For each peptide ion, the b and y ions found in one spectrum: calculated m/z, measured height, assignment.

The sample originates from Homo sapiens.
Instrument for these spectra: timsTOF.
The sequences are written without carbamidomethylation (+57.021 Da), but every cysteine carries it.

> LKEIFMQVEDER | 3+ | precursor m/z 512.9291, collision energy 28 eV
175.119 610 y1
304.162 323 y2
371.229 411 b3
419.188 301 y3
484.313 720 b4
548.231 808 y4
631.381 514 b5
647.299 999 y5
648.300 367 y10++
762.422 397 b6
775.358 426 y6
890.480 639 b7
906.399 448 y7
989.549 419 b8

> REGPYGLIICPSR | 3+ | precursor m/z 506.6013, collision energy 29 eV
343.172 689 b3
359.204 999 y3
519.234 699 y4
588.316 621 y10++
632.318 485 y5
660.310 892 b6
745.403 184 y6
773.394 446 b7
886.478 349 b8
999.562 349 b9

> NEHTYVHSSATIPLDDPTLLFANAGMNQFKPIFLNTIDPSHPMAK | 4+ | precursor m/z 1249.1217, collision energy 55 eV
441.199 300 b7++
446.243 889 y4
482.199 889 b4
614.273 669 b11++
670.815 999 b12++
882.414 559 y8
890.910 480 b16++
1323.673 939 y12
1340.623 330 b12
1395.199 879 y25++

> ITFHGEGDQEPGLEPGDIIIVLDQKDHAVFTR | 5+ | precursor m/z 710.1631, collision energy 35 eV
423.235 558 y3
429.193 308 b8++
487.264 236 y8++
493.222 544 b9++
499.266 227 b4
522.303 303 y4
556.288 236 b5
557.744 441 b10++
608.807 513 y10++
634.781 232 b12++
665.349 410 y11++
685.330 303 b6
714.883 629 y12++
730.399 277 y6
742.352 112 b7
771.425 299 y13++
827.967 999 y14++
845.426 303 y7
857.379 486 b8
890.395 352 b17++
942.023 388 y16++
970.534 272 y17++
973.521 107 y8
985.437 103 b9
1019.060 357 y18++
1083.581 250 y19++
1101.580 161 y9
1114.480 201 b10
1140.123 294 y20++
1216.607 89 y10
1431.735 170 y26++

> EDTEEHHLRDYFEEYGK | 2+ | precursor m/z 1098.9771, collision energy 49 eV
367.198 872 y3
475.167 788 b4
625.283 295 y5
741.269 127 b6
772.351 999 y6
878.328 549 b7
935.415 141 y7
1262.540 506 b10

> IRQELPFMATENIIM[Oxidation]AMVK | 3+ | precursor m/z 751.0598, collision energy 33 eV
448.259 374 y4
543.792 193 b9++
640.378 174 b5
708.378 329 y6
772.401 438 b13++
821.462 999 y7
884.499 58 b7
1064.548 148 y9
1086.576 303 b9

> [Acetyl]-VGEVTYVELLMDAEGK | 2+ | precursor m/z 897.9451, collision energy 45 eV
199.108 895 b2
333.177 591 y3
404.214 512 y4
519.241 839 y5
650.281 999 y6
763.365 631 y7
876.450 991 y8
1005.492 360 y9
1032.525 256 b9
1104.561 448 y10
1267.624 376 y11
1368.672 320 y12
1391.676 424 b12
1653.804 160 y15

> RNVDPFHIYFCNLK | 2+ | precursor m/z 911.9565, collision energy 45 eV
374.240 570 y3
485.247 999 b4
534.270 252 y4
681.339 625 y5
729.368 700 b6
844.402 187 y6
979.511 971 b8
1094.545 439 y8
1338.666 84 y10

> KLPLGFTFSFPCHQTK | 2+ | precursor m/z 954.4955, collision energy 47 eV
242.186 999 b2
376.219 343 y3
452.323 447 b4
509.345 157 b5
656.413 477 b6
770.361 544 y6
917.430 716 y7
1138.630 574 b10
1151.530 827 y9
1399.646 186 y11

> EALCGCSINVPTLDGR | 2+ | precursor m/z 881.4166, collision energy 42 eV
314.171 364 b3
474.202 170 b4
561.299 288 y5
658.352 999 y6
691.254 194 b6
757.420 688 y7
871.463 276 y8
1005.413 147 b9
1071.579 505 y10
1104.481 311 b10
1201.534 170 b11
1231.610 282 y11
1288.631 253 y12